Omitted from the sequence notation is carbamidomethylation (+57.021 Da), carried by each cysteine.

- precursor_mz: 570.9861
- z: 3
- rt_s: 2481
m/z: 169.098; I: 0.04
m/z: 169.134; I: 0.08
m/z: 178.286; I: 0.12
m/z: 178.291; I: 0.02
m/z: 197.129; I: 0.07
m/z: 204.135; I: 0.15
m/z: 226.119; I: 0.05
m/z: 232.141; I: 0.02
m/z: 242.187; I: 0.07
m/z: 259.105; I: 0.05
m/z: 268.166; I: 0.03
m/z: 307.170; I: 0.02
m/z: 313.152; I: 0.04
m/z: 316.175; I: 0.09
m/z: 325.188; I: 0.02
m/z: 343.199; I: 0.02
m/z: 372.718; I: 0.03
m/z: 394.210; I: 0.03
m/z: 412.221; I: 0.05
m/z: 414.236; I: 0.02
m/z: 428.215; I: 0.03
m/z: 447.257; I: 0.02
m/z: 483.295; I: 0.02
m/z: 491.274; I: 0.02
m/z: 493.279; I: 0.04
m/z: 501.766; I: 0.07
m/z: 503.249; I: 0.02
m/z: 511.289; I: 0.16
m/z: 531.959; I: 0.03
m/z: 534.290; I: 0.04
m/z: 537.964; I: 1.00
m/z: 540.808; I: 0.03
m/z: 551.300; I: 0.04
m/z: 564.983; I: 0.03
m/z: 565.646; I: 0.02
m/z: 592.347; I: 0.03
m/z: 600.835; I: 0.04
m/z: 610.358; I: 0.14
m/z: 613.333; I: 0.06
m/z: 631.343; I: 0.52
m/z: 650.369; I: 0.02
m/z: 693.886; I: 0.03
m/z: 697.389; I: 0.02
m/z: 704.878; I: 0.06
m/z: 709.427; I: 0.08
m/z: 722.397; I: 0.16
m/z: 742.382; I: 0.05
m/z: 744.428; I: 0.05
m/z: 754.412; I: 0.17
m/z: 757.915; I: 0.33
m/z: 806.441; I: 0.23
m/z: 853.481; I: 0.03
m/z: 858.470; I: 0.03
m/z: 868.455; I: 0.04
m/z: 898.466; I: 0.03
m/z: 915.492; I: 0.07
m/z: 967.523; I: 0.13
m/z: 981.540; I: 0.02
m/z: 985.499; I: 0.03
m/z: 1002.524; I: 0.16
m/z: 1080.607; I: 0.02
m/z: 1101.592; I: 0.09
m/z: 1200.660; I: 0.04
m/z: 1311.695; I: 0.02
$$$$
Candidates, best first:
1. VPAGSVVVSGNLPSKDGK: 99%
Modifications: none; Precursor error: +3.1 ppm; Share of listed intensity explained: 89%; Source protein: 2,3,4,5-tetrahydropyridine-2,6-dicarboxylate N-succinyltransferase (dapD, Q8X8Y7); Taxon: Escherichia coli; Residues the ladder does not order: K15-D16, G17-K18
Explained peaks: internal PA 169.098, a2 169.134, b2 197.129, y2 204.135, internal PAG 226.119, internal SGN 259.105, b3 268.166, y6-H2O++ 307.170, internal PAGS 313.152, y6++ 316.175, b4 325.188, internal GSVV 343.199, y7++ 372.718, b5-H2O 394.210, b5 412.221, internal PSKD 428.215, y4 447.257, a6 483.295, b6-H2O 493.279, y10++ 501.766, b6 511.289, y5 534.290, y17+++ 537.964, y11++ 551.300, precursor-H2O+++ 564.983, b7-H2O 592.347, y12++ 600.835, b7 610.358, y6-H2O 613.333, y6 631.343, y13++ 650.369, y14++ 693.886, b8 709.427, y15++ 722.397, y7 744.428, b16++ 754.412, y16++ 757.915, y17++ 806.441, b10 853.481, y8 858.470, y9-NH3 898.466, y9 915.492, b11 967.523, y10-NH3 985.499, y10 1002.524, b12 1080.607, y11 1101.592, y12 1200.660

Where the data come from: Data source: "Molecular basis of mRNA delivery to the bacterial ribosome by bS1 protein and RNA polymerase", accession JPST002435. Sample species: Escherichia coli. Sample details: fraction: peptide SEC fraction 10. The proteins were cleaved with trypsin. Instrument used: Orbitrap Fusion Lumos. Fragmentation used: HCD.